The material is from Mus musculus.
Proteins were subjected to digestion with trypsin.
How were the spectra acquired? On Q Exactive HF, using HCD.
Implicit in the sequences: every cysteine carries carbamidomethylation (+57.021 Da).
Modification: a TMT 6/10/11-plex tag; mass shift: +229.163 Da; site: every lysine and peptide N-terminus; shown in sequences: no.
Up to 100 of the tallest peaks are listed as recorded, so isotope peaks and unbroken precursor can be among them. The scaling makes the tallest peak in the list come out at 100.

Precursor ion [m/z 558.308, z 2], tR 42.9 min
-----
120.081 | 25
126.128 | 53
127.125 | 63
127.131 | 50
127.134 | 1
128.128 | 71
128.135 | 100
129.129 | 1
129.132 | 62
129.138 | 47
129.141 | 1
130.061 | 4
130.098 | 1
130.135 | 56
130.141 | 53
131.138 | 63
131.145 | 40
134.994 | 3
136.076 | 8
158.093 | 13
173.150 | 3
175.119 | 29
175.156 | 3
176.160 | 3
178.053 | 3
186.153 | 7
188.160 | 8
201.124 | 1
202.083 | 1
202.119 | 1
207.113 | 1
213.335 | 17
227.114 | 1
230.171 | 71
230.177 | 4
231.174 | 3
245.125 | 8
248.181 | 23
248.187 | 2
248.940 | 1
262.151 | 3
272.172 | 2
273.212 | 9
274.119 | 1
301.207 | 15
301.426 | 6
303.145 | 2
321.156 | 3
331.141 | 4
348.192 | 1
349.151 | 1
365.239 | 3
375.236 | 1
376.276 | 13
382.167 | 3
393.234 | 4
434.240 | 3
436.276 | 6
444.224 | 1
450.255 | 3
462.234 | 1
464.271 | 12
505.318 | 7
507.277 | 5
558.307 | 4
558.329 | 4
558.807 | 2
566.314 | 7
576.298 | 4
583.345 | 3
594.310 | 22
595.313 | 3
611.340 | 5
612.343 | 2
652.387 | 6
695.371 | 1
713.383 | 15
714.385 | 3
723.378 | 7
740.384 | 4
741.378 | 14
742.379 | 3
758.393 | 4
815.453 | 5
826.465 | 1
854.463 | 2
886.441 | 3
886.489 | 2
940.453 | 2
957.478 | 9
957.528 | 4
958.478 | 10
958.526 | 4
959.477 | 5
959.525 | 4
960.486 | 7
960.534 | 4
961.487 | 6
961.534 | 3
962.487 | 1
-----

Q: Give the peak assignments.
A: y1 +R (175.119) | y2 +S (262.151) | y3 +L (375.236) | y7 (723.378) | b1 +Y (393.234) | b2 +G (450.255) | b3 +G (507.277) | b4 +S (594.310) | b5 +F (741.378) | b6 +L (854.463) | y1-NH3 (158.093) | y2-NH3 (245.125) | b4-H2O (576.298) | a1 (365.239) | a4 (566.314) | a5 (713.383) | a6 (826.465) | p++ (558.307) | int(GGS) (202.083) | int(SFL) (348.192) | int(GGSF) (349.151) | imm F (120.081) | imm Y (136.076) | whole tag (230.171) | tag reporter (126.128) | tag reporter (127.125) | tag reporter (127.131) | tag reporter (127.134) | tag reporter (128.128) | tag reporter (128.135) | tag reporter (129.129) | tag reporter (129.132) | tag reporter (129.138) | tag reporter (129.141) | tag reporter (130.135) | tag reporter (130.141) | tag reporter (131.138) | tag reporter (131.145) | whole tag iso1 (231.174) | p++ iso1 (558.807) | b4 iso1 (595.313) | a5 iso1 (714.385) | b5 iso1 (742.379)

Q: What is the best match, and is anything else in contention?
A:
  YGGSFLSR | 99%